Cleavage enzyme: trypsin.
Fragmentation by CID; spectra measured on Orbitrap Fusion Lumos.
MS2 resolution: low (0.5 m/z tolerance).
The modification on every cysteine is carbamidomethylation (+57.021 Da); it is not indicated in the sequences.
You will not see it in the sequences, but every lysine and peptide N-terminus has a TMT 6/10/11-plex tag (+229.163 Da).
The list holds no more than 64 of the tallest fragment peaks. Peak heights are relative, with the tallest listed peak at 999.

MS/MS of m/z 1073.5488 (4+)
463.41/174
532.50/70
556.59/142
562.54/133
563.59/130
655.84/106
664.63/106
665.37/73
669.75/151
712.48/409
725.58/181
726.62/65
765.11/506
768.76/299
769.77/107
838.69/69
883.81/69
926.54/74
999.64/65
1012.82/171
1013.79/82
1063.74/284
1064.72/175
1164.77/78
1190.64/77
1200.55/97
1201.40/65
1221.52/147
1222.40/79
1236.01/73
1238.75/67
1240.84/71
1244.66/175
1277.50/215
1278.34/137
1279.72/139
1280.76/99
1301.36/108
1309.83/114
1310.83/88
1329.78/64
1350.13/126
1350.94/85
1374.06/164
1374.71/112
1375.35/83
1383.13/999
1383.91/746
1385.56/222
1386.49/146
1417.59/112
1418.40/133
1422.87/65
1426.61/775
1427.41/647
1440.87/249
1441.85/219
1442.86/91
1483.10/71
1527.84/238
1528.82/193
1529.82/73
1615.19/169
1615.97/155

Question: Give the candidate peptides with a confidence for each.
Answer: NLVLVDELDSLSPILFCQIADLANEDTPQLYVACGR 99%

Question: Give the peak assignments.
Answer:
463.41	y4
562.54	y5
725.58	y6
838.69	y7
1063.74	y9
532.50	y9 2+
1164.77	y10
1279.72	y11
1221.52	y21 2+
1383.13	y24 2+
1426.61	y25 2+
1483.10	y26 2+
556.59	b3
669.75	b4
768.76	b5
883.81	b6
1012.82	b7
1240.84	b9
664.63	b10 2+
1440.87	b11
1200.55	b19 2+
1236.01	b20 2+
1350.13	b22 2+
1385.56	b23 2+
1615.19	b27 2+
1374.06	y24-H2O 2+
1417.59	y25-H2O 2+
1309.83	b10-H2O
726.62	y6 M+1
769.77	b5 M+1
1013.79	b7 M+1
1064.72	y9 M+1
1280.76	y11 M+1
1310.83	b10-H2O M+1
1441.85	b11 M+1

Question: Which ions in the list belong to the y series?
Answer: y4, y5, y6, y7, y9, y10, y11, y21, y24, y25 and y26.